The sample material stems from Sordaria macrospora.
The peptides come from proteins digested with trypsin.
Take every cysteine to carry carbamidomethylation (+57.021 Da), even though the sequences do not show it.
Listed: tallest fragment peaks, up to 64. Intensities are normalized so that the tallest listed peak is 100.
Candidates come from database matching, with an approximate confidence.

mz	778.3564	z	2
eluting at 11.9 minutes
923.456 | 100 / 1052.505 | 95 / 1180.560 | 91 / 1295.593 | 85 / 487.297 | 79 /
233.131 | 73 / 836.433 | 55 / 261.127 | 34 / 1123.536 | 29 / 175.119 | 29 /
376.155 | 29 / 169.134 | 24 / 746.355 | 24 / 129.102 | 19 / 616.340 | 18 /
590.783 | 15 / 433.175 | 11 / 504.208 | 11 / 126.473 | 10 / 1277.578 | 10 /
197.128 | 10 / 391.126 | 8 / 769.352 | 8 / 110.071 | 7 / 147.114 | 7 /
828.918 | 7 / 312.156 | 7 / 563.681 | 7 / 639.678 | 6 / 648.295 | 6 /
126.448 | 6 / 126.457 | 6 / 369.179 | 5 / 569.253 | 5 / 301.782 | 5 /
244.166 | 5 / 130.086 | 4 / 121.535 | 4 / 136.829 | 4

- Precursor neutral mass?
  Evaluating 2 × (m/z − 1.00728) gives 1554.698 Da.

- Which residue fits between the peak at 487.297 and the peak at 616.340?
  That is a gap of 129.043, so it matches glutamate (E) (residue mass 129.043).

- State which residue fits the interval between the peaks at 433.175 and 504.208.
  Spacing 71.033 -> alanine (A), residue mass 71.037.

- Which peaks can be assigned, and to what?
  175.119: y1
487.297: y4
616.340: y5
836.433: y7
923.456: y8
1052.505: y9
1123.536: y10
1180.560: y11
590.783: y11(2+)
1295.593: y12
648.295: y12(2+)
261.127: b2
376.155: b3
433.175: b4
504.208: b5
1277.578: y12-18
197.128: b2-64
312.156: b3-64
369.179: b4-64
569.253: b6-64
233.131: a2
746.355: p-64(2+)
769.352: p-18(2+)

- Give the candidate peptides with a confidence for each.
  M(+15.99)LDGAESGYEPSKR 99%

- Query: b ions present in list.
  b2, b3, b4 and b5.

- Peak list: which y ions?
  y1, y4, y5, y7, y8, y9, y10, y11 and y12.

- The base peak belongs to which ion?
  What appears at m/z 923.456 is y8, namely the last 8 residues (SGYEPSKR), charge 1+.